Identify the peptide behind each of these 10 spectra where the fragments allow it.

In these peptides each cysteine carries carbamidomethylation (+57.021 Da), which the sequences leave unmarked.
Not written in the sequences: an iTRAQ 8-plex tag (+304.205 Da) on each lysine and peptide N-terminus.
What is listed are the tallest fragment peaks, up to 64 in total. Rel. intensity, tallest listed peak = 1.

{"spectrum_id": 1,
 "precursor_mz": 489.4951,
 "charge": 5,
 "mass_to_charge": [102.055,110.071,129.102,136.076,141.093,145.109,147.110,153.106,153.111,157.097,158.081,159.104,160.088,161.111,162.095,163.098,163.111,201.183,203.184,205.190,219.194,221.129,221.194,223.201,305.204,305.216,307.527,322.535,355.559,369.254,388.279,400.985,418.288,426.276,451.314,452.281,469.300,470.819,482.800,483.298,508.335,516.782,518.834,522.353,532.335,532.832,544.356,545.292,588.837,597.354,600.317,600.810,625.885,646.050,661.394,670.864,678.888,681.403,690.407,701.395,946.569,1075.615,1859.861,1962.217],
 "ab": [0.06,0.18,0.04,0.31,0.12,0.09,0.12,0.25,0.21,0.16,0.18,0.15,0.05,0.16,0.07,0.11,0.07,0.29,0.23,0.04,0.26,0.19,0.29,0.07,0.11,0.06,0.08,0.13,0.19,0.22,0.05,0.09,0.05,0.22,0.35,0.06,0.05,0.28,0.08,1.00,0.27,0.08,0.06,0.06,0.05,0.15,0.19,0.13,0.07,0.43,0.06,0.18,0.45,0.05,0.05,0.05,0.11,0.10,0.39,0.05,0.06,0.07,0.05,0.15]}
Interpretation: KNNVEYFKGK
Probability: 99%
Precursor mass error: -11.4 ppm
Ion assignments: y(1) 451.314; y(2) 508.335; y(3)^2+ 470.819; y(4)^2+ 544.356; y(5)^2+ 625.885; y(6)^2+ 690.407; b(1)^2+ 369.254; b(2)^2+ 426.276; b(3)^2+ 483.298; b(4)^2+ 532.832; b(5)^2+ 597.354; b(6)^2+ 678.888; b(8)^3+ 646.050; y(6)-H2O^2+ 681.403; b(5)-NH3^2+ 588.837; imm. E 102.055; imm. Y 136.076

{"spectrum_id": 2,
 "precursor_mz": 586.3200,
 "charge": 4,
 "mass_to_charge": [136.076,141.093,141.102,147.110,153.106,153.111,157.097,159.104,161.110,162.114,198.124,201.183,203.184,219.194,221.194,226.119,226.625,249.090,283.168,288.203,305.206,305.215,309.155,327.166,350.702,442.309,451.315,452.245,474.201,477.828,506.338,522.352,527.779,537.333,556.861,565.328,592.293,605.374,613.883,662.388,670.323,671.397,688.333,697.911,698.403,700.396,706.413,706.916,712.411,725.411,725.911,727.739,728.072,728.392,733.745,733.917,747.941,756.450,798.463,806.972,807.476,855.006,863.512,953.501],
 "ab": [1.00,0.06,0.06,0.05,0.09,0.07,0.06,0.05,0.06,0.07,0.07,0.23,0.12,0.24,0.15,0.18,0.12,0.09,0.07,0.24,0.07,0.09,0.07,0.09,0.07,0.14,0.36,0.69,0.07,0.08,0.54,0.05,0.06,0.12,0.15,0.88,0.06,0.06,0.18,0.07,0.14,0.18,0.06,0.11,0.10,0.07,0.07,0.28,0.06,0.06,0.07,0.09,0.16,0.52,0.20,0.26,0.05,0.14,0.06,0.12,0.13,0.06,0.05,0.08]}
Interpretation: T(+79.97)MLTVADNTGAKK
Probability: 70%
Not ruled out: TMLT(+79.97)VADNTGAKK (prob. 20%)
Positional isomers that this scan does not fully resolve.
Ion assignments (first sequence): y(1) 451.315; y(2)^2+ 442.309; y(3)^2+ 477.828; y(4)^2+ 506.338; y(5)^2+ 556.861; y(6)^2+ 613.883; y(7)^2+ 671.397; y(8)^2+ 706.916; y(9)^2+ 756.450; y(10)^2+ 806.972; y(11)^2+ 863.512; y(6)-NH3^2+ 605.374; y(7)-H2O^2+ 662.388; y(8)-H2O^2+ 697.911; y(8)-NH3^2+ 698.403; y(9)-NH3^2+ 747.941; y(10)-NH3^2+ 798.463; y(11)-NH3^2+ 855.006; whole tag 305.215; y(10)^2+ isotope 807.476

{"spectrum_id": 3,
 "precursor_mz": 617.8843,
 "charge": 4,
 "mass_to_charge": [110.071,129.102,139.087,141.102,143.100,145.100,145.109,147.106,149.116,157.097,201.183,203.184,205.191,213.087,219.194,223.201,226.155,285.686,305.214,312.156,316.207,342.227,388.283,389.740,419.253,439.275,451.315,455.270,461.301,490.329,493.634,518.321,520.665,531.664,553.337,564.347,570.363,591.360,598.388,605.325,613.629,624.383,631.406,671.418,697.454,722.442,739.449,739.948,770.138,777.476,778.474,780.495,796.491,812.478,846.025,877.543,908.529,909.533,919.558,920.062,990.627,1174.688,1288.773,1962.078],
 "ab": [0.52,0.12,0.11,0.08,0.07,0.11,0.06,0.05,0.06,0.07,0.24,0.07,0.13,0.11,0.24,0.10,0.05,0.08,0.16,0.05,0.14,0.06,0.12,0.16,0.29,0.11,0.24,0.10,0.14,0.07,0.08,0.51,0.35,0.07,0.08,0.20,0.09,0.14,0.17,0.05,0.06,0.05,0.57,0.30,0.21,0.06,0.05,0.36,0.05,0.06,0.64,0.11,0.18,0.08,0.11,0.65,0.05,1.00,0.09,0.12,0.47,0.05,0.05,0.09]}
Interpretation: NVLFVIHKPDVFK
Probability: 99%
Precursor mass error: -0.1 ppm
Ion assignments: y(1) 451.315; y(2) 598.388; y(3) 697.454; y(4) 812.478; y(5) 909.533; y(5)^2+ 455.270; y(6)^2+ 671.418; y(7)^2+ 739.948; y(7)^3+ 493.634; y(8)^2+ 796.491; y(9)^2+ 846.025; y(10)^2+ 919.558; b(1) 419.253; b(2) 518.321; b(3) 631.406; b(4) 778.474; b(5) 877.543; b(6) 990.627; b(7)^2+ 564.347; b(8)^2+ 780.495; b(8)^3+ 520.665; b(10)^3+ 591.360; b(11)^3+ 624.383; a(2) 490.329; precursor-NH3^4+ 613.629; internal PD 213.087; internal PDV 312.156; internal HK 570.363; imm. H 110.071; whole tag 305.214; y(10)^2+ isotope 920.062

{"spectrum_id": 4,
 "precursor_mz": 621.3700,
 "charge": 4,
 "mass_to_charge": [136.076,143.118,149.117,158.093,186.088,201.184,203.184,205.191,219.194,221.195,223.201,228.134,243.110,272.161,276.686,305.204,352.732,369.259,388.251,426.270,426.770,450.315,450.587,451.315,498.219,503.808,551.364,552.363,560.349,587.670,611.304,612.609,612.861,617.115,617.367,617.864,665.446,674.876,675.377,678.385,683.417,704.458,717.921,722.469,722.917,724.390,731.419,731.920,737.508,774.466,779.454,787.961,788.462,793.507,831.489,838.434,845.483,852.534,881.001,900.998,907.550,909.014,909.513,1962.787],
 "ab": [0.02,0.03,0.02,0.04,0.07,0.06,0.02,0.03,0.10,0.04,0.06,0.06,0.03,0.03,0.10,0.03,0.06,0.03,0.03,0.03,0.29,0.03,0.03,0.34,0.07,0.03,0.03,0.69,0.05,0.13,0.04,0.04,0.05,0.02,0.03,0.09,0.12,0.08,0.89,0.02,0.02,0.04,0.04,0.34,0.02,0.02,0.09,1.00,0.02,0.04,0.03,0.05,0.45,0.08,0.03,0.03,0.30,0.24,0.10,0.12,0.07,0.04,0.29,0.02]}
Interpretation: KDPGLDDLLNAGLTK
Probability: 99%
Precursor mass error: -2.5 ppm
Ion assignments: y(1) 451.315; y(2) 552.363; y(2)^2+ 276.686; y(3) 665.446; y(4) 722.469; y(5) 793.507; y(6) 907.550; b(1) 737.508; b(1)^2+ 369.259; b(2) 852.534; b(2)^2+ 426.770; b(4)^2+ 503.808; b(5)^2+ 560.349; b(6)^2+ 617.864; b(7)^2+ 675.377; b(8)^2+ 731.920; b(9)^2+ 788.462; b(10)^2+ 845.483; b(11)^2+ 881.001; b(12)^2+ 909.513; y(4)-H2O 704.458; y(4)-H2O^2+ 352.732; y(5)-H2O^2+ 388.251; b(8)-H2O^2+ 722.917; b(9)-H2O^2+ 779.454; b(12)-NH3^2+ 900.998; precursor-NH3^4+ 617.115; internal NA-CO 158.093; internal NA 186.088; internal LN 228.134; internal NAG 243.110; internal GLT 272.161; internal PGLDD 498.219; internal PGLDDL 611.304; precursor-NH3^4+ isotope 617.367

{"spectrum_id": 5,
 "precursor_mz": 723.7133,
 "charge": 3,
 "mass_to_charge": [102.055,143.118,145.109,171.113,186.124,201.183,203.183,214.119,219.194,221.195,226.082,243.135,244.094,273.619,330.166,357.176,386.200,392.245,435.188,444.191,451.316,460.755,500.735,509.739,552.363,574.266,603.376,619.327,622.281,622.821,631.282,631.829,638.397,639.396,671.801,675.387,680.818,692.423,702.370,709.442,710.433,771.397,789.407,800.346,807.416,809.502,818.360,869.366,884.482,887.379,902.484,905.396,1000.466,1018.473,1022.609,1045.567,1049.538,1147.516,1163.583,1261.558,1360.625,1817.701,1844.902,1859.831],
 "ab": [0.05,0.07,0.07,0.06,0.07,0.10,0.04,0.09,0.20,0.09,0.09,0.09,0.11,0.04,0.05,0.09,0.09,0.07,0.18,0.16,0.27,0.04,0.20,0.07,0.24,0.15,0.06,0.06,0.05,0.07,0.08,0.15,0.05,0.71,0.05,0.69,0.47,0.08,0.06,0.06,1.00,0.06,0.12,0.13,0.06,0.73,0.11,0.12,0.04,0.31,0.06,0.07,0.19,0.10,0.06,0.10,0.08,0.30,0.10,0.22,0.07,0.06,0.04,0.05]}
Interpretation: SSS(+79.97)ATSLENVVASTK
Probability: 50%
Not ruled out: SS(+79.97)SATSLENVVASTK (prob. 40%)
Positional isomers that this scan does not fully resolve.
Ion assignments (first sequence): y(1) 451.316; y(2) 552.363; y(3) 639.396; y(4) 710.433; y(5) 809.502; y(7) 1022.609; b(1) 392.245; b(5) 818.360; b(6) 905.396; b(7) 1018.473; b(8) 1147.516; b(9) 1261.558; b(10) 1360.625; y(4)-H2O 692.423; b(4)-H3PO4 619.327; b(5)-H2O 800.346; b(6)-H3PO4 807.416; b(6)-H2O 887.379; b(7)-H2O 1000.466; b(8)-H3PO4 1049.538; b(9)-H3PO4 1163.583; internal VA-CO 143.118; internal VA 171.113; internal NV-CO 186.124; internal NV 214.119; internal EN-H2O 226.082; internal LE 243.135; internal EN 244.094; internal SLE 330.166; internal LEN 357.176; imm. E 102.055

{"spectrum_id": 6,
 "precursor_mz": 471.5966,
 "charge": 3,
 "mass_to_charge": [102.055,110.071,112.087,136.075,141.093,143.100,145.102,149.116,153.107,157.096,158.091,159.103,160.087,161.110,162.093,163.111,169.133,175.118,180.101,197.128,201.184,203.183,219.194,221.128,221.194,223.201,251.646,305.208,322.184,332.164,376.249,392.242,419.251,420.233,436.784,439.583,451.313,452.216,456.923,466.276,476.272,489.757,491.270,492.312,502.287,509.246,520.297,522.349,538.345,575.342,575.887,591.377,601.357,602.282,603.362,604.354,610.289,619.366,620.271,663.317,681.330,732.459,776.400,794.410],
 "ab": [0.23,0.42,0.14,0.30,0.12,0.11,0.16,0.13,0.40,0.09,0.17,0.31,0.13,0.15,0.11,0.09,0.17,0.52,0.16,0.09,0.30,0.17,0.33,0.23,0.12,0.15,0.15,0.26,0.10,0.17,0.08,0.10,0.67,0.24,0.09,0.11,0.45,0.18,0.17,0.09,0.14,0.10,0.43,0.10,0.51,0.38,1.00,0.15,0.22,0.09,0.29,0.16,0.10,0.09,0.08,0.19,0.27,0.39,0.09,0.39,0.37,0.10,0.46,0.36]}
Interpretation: NTVLATGGYGR
Probability: 99%
Precursor mass error: -3.3 ppm
Ion assignments: y(1) 175.118; y(4) 452.216; y(5) 509.246; y(6) 610.289; y(7) 681.330; y(8) 794.410; b(1) 419.251; b(2) 520.297; b(3) 619.366; b(4) 732.459; y(1)-NH3 158.091; y(7)-H2O 663.317; y(7)-H2O^2+ 332.164; y(8)-H2O 776.400; b(2)-H2O 502.287; b(3)-H2O 601.357; a(2) 492.312; a(3) 591.377; imm. R-NH3 112.087; imm. Y 136.075; whole tag 305.208

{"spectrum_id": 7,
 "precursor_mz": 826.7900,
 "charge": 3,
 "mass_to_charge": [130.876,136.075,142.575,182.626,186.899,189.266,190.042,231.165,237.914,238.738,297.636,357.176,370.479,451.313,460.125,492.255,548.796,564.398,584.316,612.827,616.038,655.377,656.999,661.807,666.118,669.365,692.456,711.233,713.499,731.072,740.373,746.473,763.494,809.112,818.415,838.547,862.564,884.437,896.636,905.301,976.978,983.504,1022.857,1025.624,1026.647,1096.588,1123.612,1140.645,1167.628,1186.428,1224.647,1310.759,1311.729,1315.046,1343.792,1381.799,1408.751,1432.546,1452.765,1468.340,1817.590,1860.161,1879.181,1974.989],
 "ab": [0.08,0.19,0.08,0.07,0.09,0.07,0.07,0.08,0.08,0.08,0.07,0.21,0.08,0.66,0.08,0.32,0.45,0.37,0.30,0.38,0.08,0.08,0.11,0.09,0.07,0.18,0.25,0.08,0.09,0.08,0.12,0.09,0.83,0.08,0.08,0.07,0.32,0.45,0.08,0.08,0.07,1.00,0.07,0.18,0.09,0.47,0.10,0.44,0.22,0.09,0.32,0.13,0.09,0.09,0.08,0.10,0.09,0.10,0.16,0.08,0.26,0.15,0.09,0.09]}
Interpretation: GSGSFSGVIAGIDYVAQIK at M+1
Probability: 99%
Ion assignments: y(1) 451.313; y(2) 564.398; y(3) 692.456; y(4) 763.494; y(5) 862.564; y(6) 1025.624; y(7) 1140.645; y(9) 1310.759; y(10) 1381.799; b(5) 740.373; b(7) 884.437; b(8) 983.504; b(9) 1096.588; b(10) 1167.628; b(11) 1224.647; b(13) 1452.765; y(4)-NH3 746.473; y(7)-NH3 1123.612; internal AGID 357.176; imm. Y 136.075

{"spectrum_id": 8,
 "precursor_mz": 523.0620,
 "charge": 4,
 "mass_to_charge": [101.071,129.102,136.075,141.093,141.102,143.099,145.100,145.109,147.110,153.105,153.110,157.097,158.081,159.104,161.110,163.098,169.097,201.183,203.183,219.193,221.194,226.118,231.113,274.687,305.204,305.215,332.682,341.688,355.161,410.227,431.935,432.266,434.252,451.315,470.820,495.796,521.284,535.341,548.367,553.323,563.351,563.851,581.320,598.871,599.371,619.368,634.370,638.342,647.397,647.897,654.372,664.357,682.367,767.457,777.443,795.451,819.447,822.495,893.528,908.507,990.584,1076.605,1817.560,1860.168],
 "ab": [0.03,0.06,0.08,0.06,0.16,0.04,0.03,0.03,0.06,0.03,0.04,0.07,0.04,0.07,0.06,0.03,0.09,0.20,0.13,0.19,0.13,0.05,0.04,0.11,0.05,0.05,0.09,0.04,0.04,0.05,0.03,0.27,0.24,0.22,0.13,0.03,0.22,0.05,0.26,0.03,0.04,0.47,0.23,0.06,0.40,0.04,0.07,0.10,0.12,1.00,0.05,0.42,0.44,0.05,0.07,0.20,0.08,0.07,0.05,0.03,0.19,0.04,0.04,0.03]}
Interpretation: EFTLPAGEGKK
Probability: 99%
Precursor mass error: -7.6 ppm
Ion assignments: y(1) 451.315; y(3)^2+ 470.820; y(4)^2+ 535.341; y(5)^2+ 563.851; y(6)^2+ 599.371; y(7)^2+ 647.897; y(7)^3+ 432.266; b(1) 434.252; b(2) 581.320; b(3) 682.367; b(4) 795.451; b(3)-H2O 664.357; b(4)-H2O 777.443; a(2) 553.323; a(3) 654.372; a(4) 767.457; internal PA-CO 141.102; internal PA 169.097; internal PAG 226.118; internal PAGE 355.161; internal EGK 619.368; whole tag 305.215

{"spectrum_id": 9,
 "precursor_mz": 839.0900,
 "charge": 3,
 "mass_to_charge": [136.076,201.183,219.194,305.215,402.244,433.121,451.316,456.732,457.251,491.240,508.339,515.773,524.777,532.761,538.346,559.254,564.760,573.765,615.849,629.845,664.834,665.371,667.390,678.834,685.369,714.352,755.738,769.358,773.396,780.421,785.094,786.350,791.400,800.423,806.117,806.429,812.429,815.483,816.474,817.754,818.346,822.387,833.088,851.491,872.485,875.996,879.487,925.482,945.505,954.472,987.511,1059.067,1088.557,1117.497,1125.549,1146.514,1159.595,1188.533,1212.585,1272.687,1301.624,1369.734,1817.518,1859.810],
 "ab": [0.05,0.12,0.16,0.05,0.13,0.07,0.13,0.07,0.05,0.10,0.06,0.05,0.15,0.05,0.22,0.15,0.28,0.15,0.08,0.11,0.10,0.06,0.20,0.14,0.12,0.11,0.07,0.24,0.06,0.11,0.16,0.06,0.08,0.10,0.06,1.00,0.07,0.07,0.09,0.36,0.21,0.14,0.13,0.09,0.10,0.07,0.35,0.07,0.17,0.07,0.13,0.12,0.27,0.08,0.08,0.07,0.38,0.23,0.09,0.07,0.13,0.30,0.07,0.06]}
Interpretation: unknown

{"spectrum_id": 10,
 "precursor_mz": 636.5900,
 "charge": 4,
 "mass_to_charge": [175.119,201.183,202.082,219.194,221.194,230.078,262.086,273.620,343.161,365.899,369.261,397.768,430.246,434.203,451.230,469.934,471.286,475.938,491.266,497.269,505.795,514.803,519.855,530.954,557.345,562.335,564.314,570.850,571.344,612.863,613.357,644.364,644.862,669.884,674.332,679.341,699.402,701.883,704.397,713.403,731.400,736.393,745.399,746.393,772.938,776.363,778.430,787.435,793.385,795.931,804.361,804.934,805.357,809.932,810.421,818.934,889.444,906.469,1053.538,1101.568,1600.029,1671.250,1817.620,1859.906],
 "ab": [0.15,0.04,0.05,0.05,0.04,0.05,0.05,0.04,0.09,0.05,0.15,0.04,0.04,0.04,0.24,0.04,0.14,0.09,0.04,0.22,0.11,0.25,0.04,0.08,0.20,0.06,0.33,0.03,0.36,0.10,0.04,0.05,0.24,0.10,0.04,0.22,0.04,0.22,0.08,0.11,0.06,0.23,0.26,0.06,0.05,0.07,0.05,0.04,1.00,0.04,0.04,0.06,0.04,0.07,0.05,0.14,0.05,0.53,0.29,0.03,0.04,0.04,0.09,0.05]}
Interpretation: KGM(+15.99)SIM(+15.99)NSFINDIFER at M+1
Probability: 99%
Ion assignments: y(1) 175.119; y(3) 451.230; y(4) 564.314; y(5) 679.341; y(6) 793.385; y(7) 906.469; y(8) 1053.538; b(1)^2+ 369.261; b(2)^2+ 397.768; b(3)^2+ 471.286; b(4)^2+ 514.803; b(5)^2+ 571.344; b(6)^2+ 644.862; b(7)^2+ 701.883; b(8)^2+ 745.399; b(9)^2+ 818.934; y(3)-NH3 434.203; y(6)-NH3 776.363; y(7)-NH3 889.444; b(4)-H2O^2+ 505.795; b(5)-H2O^2+ 562.335; b(8)-H2O^2+ 736.393; b(9)-H2O^2+ 809.932; b(9)-NH3^2+ 810.421; internal NS 202.082; internal ND 230.078; internal M(+15.99)N 262.086; internal IND 343.161

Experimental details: Sample organism: Phaeodactylum tricornutum. The diatom Phaeodactylum tricornutum was grown under varying iron levels over a diel cycle, or under short-term nitrogen changes with different nitrogen sources. The proteome and phosphoproteome were profiled with iTRAQ labelling to find phosphorylation changes tied to nutrient status. Analysis was carried out on LTQ Orbitrap Velos.